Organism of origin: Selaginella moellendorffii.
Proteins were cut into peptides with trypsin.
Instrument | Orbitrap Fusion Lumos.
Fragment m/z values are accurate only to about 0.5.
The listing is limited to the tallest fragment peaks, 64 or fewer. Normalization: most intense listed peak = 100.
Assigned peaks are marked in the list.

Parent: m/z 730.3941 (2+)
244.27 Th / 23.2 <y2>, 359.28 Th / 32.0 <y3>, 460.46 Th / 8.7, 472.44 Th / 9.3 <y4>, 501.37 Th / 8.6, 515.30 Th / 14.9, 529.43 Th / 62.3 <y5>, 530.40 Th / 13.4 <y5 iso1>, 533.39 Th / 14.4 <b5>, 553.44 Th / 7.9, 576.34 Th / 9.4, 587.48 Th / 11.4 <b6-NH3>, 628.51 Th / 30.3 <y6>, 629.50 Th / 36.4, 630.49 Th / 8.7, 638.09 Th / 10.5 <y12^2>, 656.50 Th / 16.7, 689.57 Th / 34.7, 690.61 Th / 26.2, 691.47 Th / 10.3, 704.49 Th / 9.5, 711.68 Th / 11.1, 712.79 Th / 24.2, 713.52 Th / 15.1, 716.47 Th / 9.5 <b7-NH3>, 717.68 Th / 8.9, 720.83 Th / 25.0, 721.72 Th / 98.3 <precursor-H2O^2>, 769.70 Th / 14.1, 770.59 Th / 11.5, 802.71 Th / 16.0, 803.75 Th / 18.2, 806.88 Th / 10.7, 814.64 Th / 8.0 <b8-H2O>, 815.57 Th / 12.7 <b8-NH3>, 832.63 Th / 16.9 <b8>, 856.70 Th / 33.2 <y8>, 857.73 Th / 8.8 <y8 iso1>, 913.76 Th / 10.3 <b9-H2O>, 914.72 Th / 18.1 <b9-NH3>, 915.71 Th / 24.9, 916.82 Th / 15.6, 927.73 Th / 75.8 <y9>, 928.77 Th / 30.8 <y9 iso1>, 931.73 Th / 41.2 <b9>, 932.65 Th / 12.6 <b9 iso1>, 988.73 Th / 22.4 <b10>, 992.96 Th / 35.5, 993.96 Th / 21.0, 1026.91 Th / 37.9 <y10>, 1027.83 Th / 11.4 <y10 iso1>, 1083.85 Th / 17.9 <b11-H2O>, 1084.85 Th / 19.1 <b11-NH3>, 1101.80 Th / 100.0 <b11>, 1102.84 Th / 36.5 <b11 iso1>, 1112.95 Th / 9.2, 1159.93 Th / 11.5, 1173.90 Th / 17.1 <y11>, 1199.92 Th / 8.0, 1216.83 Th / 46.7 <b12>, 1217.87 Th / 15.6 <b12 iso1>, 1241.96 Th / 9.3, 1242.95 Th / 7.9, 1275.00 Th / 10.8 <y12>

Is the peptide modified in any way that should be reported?
No, there is none to report.

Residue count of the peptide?
It contains 14 residues.

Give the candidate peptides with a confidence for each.
ANTFVAEVVGLDPK
Match confidence: 99%

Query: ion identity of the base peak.
The identity of the m/z 1101.80 peak is b11: the first 11 residues (ANTFVAEVVGL), charge 1+.

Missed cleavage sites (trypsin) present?
It has none.